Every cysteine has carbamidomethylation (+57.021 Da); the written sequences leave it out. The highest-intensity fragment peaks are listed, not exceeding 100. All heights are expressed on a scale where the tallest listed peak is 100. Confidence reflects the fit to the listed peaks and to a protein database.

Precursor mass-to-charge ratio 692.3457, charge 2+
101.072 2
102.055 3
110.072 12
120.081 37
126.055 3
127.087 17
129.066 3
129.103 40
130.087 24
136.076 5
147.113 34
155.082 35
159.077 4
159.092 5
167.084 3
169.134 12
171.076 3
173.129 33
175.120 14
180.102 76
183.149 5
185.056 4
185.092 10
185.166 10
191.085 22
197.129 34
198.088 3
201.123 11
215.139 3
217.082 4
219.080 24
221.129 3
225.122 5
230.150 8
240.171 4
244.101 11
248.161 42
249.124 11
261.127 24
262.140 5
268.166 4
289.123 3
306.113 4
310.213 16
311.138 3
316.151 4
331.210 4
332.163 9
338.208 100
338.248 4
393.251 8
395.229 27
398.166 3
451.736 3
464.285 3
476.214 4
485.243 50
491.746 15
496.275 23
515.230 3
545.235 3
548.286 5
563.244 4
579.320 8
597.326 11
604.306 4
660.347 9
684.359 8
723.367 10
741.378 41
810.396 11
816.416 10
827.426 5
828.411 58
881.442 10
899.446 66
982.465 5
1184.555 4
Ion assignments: 101.072 is immonium Q | 120.081 is immonium F | 129.103 is y1-H2O | 130.087 is y1-NH3 | 147.113 is y1 | 159.077 is internal AS | 191.085 is internal M[+15.9949]A-CO | 197.129 is a2 | 219.080 is internal M[+15.9949]A | 221.129 is internal TF-CO | 225.122 is b2 | 230.150 is y2-H2O | 248.161 is y2 | 249.124 is internal TF | 261.127 is internal LM[+15.9949] | 306.113 is internal M[+15.9949]AS | 310.213 is a3 | 332.163 is internal LM[+15.9949]A | 338.208 is b3 | 395.229 is y3 | 485.243 is b4 | 496.275 is y4 | 515.230 is y10-NH3²⁺ | 579.320 is y5-H2O | 597.326 is y5 | 660.347 is prec-CH4SO²⁺ | 684.359 is y6 | 723.367 is y7-H2O | 741.378 is y7 | 810.396 is y8-H2O | 828.411 is y8 | 881.442 is y9-H2O | 899.446 is y9
First choice: [-17.0265]-QILM[+15.9949]ASGSTTFTK [confident]
PTMs: cyclisation to pyroglutamate on the N-terminus and oxidation on M4 | Elemental formula: C60H98N14O21S | Calculated monoisotopic mass: 1382.6752 Da | Protein: Pre-mRNA-processing-splicing factor 8 (PRPF8, Q6P2Q9) | Species: Homo sapiens | Neutral mass: 1382.677 Da

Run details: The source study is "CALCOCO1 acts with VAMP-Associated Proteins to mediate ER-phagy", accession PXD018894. The biological material was derived from Homo sapiens. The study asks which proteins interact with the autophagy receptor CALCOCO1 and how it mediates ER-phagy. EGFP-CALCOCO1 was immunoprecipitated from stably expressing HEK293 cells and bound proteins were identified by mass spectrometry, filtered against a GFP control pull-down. Sample details: strain: Flp-In T-REx HEK293; material: cell lysate; genotype: stable expression of EGFP-CALCOCO1; treatment: bait: EGFP-CALCOCO1; extract: GFP immunoprecipitate. Proteins were proteolysed with trypsin. Acquisition details: instrument Q Exactive, fragmentation HCD.